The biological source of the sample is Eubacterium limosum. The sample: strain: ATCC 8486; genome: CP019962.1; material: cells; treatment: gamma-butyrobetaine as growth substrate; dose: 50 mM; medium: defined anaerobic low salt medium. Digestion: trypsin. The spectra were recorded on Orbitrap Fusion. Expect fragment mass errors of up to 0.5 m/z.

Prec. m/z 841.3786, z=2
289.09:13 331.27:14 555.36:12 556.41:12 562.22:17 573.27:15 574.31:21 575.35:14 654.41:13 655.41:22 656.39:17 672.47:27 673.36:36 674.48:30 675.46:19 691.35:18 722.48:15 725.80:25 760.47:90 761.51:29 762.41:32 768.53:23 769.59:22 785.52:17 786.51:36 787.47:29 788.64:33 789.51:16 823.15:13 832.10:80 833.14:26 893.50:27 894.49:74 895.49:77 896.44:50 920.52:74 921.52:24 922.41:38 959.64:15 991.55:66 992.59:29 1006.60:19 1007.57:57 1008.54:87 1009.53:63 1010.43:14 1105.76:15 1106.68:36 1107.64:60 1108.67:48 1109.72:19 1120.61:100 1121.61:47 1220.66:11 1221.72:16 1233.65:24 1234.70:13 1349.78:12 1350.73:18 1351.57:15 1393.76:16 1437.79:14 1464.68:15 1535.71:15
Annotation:
| m/z | ion |
|---|---|
| 331.27 | y3 |
| 760.47 | y7 |
| 920.52 | y8 |
| 991.55 | y9 |
| 1120.61 | y10 |
| 1233.65 | y11 |
| 1393.76 | y12 |
| 289.09 | b3 |
| 562.22 | b5 |
| 691.35 | b6 |
| 762.41 | b7 |
| 922.41 | b8 |
| 1535.71 | b14 |
| 673.36 | b6-H2O |
| 1464.68 | b13 or y13 |
| 832.10 | precursor-H2O^2 |
| 761.51 | y7 isotope |
| 921.52 | y8 isotope |
| 992.59 | y9 isotope |
| 1121.61 | y10 isotope |
| 1234.70 | y11 isotope |
Possible sequences:
1) C[+57.0215]GAC[+57.0215]IEAC[+57.0215]PFNAIAK (0.99)
Modified residues: carbamidomethylation on C1, carbamidomethylation on C4 and carbamidomethylation on C8; Formula: C70H112N20O22S3; Calculated monoisotopic mass: 1680.7422 Da; Precursor error: +0.3 ppm; Cleavages seen: 8 of 14; Protein match: NADH dehydrogenase (B2M23_11930, A0AAC9QUJ7)